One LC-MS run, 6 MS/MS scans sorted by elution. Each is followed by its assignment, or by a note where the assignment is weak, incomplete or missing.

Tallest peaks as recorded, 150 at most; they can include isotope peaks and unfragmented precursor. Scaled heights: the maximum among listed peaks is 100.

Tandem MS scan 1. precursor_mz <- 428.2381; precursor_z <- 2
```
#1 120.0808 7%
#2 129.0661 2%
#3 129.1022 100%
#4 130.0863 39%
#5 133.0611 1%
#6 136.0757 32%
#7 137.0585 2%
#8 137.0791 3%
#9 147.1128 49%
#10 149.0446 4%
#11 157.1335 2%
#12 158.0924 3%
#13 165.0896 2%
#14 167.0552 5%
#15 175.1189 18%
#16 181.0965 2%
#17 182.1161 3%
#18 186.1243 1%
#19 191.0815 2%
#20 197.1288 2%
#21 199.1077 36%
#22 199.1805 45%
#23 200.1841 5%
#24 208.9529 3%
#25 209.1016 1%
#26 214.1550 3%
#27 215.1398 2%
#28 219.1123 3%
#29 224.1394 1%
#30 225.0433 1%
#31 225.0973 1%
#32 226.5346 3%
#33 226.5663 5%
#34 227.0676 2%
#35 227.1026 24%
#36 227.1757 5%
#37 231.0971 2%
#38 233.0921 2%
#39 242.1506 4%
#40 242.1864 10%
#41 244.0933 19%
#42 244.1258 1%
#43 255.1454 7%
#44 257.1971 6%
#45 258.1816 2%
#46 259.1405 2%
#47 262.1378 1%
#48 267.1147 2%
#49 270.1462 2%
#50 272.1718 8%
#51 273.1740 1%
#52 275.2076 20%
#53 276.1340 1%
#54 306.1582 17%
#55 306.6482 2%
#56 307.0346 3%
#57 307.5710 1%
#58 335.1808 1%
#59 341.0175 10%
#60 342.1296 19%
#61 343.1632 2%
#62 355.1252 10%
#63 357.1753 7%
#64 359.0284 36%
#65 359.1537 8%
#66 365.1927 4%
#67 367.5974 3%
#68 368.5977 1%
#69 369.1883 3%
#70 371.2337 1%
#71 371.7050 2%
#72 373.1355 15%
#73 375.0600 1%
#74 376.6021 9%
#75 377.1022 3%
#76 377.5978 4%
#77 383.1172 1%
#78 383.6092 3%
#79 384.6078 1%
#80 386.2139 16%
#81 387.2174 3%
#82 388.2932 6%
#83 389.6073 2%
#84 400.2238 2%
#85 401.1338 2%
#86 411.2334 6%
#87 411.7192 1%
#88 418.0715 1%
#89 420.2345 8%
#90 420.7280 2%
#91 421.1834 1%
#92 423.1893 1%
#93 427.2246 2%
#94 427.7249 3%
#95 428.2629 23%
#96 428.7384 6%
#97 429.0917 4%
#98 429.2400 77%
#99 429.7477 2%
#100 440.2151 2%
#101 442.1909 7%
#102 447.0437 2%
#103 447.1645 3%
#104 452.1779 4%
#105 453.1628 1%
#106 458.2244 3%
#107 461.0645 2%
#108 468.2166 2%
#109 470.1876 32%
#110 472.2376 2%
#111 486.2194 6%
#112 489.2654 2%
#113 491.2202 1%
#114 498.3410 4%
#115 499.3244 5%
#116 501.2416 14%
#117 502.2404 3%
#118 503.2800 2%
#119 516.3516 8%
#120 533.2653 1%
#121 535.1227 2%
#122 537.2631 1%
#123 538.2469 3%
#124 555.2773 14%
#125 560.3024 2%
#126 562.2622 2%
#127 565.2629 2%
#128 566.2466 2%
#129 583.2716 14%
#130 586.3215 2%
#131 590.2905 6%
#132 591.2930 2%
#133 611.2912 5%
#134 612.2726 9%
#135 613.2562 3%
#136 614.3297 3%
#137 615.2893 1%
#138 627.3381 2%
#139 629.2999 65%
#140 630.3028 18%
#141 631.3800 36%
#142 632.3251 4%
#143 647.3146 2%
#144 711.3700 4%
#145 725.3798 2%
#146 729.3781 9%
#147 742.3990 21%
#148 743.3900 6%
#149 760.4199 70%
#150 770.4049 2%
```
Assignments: y1 (175.1189) | y2 (272.1718) | y3 (386.2139) | y4 (501.2416) | y5 (629.2999) | b2 (227.1757) | y1-NH3 (158.0924) | y2-NH3 (255.1454) | y3-NH3 (369.1883) | y5-H2O (611.2912) | y5-NH3 (612.2726) | a2 (199.1805) | int IQD (357.1753) | a2 isotope (200.1841) | y2 isotope (273.1740) | y3 isotope (387.2174) | y4 isotope (502.2404) | y5 isotope (630.3028)
Best hit: LIQDNPR
Reliability: 98%
Source protein: Phosphate uptake regulator (Ferpe_0397, H9UAJ4)
Order not fixed by the main ion series: none

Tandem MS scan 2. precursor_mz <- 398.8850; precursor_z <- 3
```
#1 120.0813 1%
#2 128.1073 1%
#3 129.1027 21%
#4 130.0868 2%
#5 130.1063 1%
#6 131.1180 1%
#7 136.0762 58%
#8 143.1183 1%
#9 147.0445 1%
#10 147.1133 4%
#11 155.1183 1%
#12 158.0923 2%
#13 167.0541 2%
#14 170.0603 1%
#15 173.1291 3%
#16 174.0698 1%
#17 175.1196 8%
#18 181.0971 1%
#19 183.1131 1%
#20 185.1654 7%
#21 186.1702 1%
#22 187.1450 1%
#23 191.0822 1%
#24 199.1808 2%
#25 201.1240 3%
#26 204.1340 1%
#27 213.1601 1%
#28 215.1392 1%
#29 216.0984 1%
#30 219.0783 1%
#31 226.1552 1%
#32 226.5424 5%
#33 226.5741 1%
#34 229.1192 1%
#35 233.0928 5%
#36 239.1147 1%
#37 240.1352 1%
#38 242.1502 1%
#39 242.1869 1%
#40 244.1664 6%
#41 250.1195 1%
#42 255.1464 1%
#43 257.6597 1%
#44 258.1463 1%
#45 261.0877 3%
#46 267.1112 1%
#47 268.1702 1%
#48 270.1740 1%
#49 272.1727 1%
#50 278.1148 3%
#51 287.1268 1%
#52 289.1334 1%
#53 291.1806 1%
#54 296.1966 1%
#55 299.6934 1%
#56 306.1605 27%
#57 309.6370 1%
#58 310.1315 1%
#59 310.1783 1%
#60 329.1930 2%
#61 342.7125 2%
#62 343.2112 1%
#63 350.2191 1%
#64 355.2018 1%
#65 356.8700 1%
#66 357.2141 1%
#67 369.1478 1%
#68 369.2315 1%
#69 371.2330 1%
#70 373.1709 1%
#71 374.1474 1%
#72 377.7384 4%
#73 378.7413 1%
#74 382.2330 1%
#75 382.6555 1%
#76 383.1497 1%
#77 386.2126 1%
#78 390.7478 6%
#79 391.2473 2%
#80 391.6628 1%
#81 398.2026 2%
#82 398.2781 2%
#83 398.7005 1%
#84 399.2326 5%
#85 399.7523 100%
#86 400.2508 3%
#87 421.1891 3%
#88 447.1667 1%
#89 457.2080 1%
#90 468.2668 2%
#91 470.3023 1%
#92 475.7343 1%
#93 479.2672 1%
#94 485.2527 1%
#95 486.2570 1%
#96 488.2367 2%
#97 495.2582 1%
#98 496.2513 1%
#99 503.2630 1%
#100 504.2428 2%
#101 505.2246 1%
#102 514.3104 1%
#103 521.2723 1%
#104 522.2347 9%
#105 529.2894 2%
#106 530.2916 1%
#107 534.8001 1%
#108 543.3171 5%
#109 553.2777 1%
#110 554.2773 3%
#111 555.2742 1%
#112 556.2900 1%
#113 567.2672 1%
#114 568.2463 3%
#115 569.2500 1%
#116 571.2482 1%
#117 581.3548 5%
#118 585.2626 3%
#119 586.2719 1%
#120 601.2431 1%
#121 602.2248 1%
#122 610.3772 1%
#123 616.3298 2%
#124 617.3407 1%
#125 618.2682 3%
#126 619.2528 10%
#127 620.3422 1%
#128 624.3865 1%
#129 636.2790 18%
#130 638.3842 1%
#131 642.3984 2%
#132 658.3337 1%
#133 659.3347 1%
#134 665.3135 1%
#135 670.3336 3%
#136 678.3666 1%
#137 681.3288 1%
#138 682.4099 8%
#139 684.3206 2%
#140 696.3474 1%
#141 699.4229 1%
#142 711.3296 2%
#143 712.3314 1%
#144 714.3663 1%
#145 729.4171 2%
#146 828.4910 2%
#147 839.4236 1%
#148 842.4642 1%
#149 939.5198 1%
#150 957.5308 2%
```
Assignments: none
Best hit: not identified

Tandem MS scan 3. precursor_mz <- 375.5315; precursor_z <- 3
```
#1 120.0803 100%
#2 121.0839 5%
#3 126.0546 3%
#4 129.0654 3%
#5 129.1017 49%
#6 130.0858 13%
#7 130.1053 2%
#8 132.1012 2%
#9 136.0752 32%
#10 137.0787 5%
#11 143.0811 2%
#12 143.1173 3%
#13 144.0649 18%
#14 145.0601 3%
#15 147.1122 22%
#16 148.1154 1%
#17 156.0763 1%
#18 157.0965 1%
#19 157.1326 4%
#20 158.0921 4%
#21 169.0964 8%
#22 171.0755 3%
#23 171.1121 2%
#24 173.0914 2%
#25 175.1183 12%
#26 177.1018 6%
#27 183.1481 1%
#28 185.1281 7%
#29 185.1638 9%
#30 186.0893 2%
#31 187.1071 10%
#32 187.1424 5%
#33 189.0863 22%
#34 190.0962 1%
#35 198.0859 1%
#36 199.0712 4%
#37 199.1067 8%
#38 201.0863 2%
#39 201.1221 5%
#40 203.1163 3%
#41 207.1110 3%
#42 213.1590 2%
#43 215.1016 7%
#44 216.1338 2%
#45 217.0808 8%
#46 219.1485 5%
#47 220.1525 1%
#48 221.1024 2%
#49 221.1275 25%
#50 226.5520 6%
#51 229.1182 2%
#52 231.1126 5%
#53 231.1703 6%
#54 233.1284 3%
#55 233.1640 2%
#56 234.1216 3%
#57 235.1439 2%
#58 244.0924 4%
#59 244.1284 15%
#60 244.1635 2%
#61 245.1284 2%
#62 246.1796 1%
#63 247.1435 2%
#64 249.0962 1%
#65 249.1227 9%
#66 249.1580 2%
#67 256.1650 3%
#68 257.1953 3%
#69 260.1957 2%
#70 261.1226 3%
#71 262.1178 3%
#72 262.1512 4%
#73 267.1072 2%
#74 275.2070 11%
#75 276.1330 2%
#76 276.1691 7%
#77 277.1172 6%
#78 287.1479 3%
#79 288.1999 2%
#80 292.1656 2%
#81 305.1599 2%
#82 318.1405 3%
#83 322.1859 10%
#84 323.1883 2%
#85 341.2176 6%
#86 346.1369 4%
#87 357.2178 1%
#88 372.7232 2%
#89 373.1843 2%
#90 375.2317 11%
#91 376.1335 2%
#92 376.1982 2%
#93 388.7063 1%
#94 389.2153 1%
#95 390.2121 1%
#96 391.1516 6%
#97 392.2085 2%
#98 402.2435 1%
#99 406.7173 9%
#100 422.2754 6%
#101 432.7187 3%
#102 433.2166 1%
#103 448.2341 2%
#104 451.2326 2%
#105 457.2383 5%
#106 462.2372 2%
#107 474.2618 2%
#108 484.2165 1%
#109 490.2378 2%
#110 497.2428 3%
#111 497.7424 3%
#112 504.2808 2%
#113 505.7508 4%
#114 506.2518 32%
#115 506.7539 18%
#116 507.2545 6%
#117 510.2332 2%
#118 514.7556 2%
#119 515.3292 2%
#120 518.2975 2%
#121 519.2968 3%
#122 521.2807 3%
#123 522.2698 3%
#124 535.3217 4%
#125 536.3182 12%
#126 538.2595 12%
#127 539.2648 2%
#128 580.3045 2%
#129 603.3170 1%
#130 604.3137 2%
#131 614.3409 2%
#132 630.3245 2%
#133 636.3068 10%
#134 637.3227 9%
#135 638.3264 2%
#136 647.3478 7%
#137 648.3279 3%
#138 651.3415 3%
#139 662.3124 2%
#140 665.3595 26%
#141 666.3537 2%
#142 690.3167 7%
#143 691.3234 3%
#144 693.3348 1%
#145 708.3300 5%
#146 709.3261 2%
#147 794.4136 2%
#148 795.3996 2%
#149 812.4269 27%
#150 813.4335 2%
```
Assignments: y1 (175.1183) | y2 (322.1859) | y3 (451.2326) | y4 (522.2698) | y6 (708.3300) | y7^2 (432.7187) | y8^2 (506.2518) | b5 (603.3170) | y1-NH3 (158.0921) | y2-NH3 (305.1599) | y3-H2O (433.2166) | y6-H2O (690.3167) | y8-H2O^2 (497.2428) | y8-NH3^2 (497.7424) | a2 (233.1640) | int FRGE (490.2378) | immonium F (120.0803) | immonium F isotope (121.0839) | y2 isotope (323.1883) | y8^2 isotope (506.7539) | y8^2 2nd isotope (507.2545) | y6-H2O isotope (691.3234)
Best hit: IFRGEAEFR
Reliability: 75%
Also possible: another sequence or form (25%)
Likely interfering peptide: VDTFENFKK/3 at m/z 376.53, with y1 (147.1122) | b2 (215.1016) | y2 (275.2070) | y3 (422.2754) | y4 (536.3182) | y5 (665.3595) | y6 (812.4269)

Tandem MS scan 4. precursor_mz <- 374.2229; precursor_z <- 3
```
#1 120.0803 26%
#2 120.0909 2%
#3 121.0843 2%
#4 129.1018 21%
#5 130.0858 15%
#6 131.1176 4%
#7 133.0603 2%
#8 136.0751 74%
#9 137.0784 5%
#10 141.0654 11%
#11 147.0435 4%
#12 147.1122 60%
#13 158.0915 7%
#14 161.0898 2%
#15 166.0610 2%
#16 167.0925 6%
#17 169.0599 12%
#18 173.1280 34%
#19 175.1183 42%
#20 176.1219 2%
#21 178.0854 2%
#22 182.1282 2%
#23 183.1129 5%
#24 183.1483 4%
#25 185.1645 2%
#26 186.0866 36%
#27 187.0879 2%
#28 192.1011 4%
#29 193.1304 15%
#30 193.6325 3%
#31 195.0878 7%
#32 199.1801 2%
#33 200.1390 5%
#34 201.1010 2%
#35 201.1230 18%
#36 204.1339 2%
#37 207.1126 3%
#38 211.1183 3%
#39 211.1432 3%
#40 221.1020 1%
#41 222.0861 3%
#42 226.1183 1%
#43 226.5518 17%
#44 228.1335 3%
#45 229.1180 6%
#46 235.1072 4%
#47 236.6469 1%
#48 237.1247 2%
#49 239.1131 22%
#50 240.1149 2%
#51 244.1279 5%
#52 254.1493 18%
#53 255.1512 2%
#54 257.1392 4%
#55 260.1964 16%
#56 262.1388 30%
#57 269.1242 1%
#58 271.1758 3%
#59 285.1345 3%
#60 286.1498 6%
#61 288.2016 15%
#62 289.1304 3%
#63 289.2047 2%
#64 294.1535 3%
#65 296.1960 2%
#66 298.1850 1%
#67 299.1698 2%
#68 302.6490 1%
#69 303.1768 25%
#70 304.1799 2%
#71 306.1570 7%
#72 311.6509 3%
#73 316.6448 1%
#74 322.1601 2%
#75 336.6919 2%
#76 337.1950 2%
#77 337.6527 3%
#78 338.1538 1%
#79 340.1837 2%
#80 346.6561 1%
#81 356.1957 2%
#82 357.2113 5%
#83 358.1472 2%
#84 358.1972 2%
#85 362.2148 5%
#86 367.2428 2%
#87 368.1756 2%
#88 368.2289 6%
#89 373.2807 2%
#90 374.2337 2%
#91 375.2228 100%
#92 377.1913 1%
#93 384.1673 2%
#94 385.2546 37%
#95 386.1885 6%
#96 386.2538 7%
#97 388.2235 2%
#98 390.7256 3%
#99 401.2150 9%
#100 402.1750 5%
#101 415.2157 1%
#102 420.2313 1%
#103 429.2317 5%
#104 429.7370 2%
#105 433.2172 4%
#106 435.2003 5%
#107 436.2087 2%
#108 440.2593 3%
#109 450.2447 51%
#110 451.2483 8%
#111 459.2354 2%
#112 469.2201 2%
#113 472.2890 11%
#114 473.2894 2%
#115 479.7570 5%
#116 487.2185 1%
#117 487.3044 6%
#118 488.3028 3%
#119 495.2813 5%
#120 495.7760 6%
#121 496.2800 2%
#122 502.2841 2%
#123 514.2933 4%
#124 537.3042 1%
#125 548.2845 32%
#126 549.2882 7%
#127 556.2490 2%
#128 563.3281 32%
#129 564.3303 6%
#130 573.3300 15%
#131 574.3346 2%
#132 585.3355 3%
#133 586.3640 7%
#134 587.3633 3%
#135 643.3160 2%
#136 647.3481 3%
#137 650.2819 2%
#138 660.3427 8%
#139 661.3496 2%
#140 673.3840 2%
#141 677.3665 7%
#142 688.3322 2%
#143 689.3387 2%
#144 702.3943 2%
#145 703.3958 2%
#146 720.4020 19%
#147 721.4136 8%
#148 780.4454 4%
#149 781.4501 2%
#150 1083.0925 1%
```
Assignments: y1 (175.1183) | y5 (586.3640) | y6^2 (362.2148) | y7 (780.4454) | y7^2 (390.7256) | y8^2 (440.2593) | y1-NH3 (158.0915) | y9-NH3^2 (495.7760) | y1 isotope (176.1219) | y9-NH3^2 isotope (496.2800) | y5 isotope (587.3633) | y7 isotope (781.4501)
Best hit: LQVGHVVNVR
Reliability: 80%
Also possible: another sequence or form (20%)

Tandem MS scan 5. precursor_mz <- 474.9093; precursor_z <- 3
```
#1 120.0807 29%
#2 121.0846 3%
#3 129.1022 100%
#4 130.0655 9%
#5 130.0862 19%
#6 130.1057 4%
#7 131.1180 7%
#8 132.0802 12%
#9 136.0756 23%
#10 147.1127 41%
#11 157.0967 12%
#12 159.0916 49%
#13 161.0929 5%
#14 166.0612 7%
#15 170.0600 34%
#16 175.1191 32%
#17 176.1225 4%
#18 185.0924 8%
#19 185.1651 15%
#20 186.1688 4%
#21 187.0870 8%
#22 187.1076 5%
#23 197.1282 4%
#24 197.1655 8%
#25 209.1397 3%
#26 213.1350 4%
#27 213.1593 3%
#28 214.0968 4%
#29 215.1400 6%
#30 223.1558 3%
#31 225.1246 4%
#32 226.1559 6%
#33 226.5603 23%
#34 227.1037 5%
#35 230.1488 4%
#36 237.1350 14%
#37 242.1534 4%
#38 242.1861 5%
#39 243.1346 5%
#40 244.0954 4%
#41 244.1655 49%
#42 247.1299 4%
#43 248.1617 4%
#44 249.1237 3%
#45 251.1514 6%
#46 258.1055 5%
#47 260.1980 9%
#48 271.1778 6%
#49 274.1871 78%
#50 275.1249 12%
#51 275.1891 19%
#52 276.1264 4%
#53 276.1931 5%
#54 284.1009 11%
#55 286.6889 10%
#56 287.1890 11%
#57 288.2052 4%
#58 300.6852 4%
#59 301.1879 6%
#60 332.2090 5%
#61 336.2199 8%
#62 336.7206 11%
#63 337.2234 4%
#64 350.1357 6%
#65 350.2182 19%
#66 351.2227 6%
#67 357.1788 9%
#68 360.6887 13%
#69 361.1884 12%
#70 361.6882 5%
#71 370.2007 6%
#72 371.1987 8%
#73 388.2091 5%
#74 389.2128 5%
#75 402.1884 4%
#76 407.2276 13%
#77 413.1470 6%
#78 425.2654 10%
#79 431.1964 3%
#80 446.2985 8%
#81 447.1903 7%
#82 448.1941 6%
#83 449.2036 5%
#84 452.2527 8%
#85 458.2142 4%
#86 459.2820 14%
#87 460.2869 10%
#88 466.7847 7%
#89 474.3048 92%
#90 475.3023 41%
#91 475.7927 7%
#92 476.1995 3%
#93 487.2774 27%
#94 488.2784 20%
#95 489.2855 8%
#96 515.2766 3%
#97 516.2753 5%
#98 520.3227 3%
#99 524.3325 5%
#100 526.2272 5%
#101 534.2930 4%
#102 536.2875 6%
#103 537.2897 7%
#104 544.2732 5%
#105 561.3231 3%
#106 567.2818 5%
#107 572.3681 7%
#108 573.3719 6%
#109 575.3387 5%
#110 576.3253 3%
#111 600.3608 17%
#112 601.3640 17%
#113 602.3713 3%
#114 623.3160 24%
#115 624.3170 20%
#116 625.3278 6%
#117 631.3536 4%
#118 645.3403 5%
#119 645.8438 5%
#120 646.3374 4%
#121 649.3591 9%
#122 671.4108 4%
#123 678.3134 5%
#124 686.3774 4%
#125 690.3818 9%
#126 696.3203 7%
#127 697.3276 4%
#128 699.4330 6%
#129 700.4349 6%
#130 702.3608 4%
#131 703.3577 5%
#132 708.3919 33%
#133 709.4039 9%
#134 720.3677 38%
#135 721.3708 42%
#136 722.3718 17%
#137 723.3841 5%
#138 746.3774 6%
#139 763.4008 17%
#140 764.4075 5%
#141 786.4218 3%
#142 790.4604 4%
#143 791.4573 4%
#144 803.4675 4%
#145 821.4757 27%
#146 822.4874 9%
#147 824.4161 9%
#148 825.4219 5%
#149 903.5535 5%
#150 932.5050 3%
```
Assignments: none
Best hit: not identified
A peptide near this m/z would explain some peaks: LVHHLVPSFDVR/3 at m/z 473.60, with y1 (175.1191) | b2 (213.1593) | y2 (274.1871) | b3 (350.2182) | y3 (389.2128) | b4 (487.2774) | b5 (600.3608) | y5 (623.3160) | b6 (699.4330) | y6 (720.3677)

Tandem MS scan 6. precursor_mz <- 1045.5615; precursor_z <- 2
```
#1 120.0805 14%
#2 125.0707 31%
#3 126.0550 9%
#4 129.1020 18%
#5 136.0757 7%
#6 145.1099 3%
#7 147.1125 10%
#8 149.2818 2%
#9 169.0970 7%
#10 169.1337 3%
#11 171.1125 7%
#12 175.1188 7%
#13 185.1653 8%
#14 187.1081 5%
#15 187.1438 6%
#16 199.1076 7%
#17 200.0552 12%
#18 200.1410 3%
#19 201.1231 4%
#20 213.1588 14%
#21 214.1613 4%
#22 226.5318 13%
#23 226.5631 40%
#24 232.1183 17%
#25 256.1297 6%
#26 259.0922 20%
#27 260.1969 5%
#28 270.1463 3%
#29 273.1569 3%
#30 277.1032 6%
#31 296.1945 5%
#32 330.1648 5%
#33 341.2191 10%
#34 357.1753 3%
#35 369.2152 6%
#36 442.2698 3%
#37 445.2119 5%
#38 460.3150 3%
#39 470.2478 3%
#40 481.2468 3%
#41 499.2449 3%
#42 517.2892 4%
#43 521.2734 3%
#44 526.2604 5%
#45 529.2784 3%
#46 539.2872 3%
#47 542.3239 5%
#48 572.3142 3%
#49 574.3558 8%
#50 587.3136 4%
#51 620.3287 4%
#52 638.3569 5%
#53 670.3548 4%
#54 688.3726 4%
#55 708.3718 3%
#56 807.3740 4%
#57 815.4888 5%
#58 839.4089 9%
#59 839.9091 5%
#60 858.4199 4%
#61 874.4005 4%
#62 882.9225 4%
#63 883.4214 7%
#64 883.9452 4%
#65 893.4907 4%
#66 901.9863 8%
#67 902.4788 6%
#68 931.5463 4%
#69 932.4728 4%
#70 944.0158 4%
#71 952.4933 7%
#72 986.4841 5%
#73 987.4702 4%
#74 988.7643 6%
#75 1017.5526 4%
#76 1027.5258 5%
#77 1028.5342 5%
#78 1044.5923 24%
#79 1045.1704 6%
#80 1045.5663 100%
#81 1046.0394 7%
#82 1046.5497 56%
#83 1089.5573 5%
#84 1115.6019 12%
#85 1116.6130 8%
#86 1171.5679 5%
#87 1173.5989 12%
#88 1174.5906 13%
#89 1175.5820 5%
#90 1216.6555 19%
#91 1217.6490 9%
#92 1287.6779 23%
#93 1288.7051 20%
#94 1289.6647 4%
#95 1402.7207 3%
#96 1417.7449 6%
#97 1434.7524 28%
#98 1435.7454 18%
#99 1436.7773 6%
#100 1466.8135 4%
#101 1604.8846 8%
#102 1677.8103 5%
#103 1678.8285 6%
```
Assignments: y1 (147.1125) | y2 (260.1969) | y4 (460.3150) | y5 (574.3558) | y7 (815.4888) | y10 (1115.6019) | y11 (1216.6555) | y12 (1287.6779) | y13 (1434.7524) | y15 (1604.8846) | y17^2 (901.9863) | y18^2 (952.4933) | b2 (187.1081) | y1-H2O (129.1020) | y9-NH3 (1027.5258) | y13-NH3 (1417.7449) | b2-H2O (169.0970) | b3-H2O (270.1463) | b7-H2O (638.3569) | prec^2 (1045.5663) | int PTG (256.1297) | int DQI (357.1753) | int PTGL (369.2152) | immonium F (120.0805) | y9-NH3 isotope (1028.5342) | y10 isotope (1116.6130) | y11 isotope (1217.6490) | y13 isotope (1435.7454)
Best hit: VSTPTGLFATANDQINSLLK
Reliability: 99%
Source protein: Carbohydrate ABC transporter substrate-binding protein, CUT1 family (Ferpe_1601, H9UDR7)
Order not fixed by the main ion series: V1-S2, P4-T5, G6-L7, A11-D13, Q14-I15, S17-L18

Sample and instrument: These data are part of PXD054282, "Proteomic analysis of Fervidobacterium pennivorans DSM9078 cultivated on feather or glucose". Sample from Fervidobacterium pennivorans DSM 9078. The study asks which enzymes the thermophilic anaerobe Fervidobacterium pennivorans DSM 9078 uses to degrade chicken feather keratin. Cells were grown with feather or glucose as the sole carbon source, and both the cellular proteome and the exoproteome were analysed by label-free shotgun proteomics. Experimental condition: strain: DSM 9078; genome: CP003260. Digest: trypsin. MS instrument: Orbitrap Exploris 480.